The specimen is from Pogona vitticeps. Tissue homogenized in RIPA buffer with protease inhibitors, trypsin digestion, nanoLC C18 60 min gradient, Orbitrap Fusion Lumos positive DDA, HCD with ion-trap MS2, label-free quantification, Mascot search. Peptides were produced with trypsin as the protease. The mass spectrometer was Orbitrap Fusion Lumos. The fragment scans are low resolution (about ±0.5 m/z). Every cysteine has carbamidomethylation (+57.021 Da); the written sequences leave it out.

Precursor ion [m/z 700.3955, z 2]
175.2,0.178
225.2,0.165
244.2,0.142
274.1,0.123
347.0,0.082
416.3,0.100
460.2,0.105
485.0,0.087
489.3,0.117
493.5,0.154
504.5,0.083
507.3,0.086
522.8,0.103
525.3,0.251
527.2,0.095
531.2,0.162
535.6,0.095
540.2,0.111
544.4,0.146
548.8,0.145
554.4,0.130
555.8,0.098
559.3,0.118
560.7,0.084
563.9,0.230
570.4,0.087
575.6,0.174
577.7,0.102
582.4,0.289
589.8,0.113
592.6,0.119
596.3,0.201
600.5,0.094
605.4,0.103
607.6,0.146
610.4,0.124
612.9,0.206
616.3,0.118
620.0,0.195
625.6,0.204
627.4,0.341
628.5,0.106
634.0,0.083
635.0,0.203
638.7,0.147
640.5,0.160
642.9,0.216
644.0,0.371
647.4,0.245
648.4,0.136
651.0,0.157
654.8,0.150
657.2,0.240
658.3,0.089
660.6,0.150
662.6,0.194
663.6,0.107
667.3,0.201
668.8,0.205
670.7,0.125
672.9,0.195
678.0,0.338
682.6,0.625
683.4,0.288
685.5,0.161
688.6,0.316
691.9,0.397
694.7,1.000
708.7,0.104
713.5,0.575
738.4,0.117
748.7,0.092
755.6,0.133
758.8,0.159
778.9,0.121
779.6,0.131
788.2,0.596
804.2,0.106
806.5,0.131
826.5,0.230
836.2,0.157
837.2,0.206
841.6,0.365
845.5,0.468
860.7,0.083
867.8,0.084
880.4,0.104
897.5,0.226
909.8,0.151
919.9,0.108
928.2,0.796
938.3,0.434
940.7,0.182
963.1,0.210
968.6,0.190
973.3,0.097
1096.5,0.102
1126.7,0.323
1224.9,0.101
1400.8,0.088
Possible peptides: {"LCGEVKPKNKAR": "almost certain, 99%"}
Mass error: -0.1 ppm
Backbone bonds with an ion: 8 of 11
Protein: Kinesin-like protein KIF21A isoform X3 (KIF21A, A0ABM5GGF4)
Precursor neutral mass: 1398.776 Da
Order taken from the database: K8-A11
Matched peaks: {"y1": 175.2, "y5": 616.3, "y6": 713.5, "y7": 841.6, "y8": 940.7, "y9 2+": 535.6, "y10": 1126.7, "y10 2+": 563.9, "y11 2+": 644.0, "b2": 274.1, "b4": 460.2, "b5": 559.3}